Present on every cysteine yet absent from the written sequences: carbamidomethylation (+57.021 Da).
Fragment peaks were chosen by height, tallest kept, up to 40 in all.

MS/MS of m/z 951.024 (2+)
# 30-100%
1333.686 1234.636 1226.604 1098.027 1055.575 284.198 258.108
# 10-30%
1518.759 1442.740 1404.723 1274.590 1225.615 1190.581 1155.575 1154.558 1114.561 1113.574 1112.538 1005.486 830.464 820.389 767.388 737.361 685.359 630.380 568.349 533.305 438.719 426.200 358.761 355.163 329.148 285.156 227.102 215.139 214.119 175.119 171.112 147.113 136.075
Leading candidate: no confident match
Measured neutral mass: 1900.033 Da

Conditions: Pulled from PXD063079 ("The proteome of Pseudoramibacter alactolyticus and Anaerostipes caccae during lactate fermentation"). Species in the dataset: Anaerostipes caccae and Pseudoramibacter alactolyticus. Experimental condition: material: cells; time: mid-exponential phase. enzyme=trypsin. Measured on Q Exactive (HCD).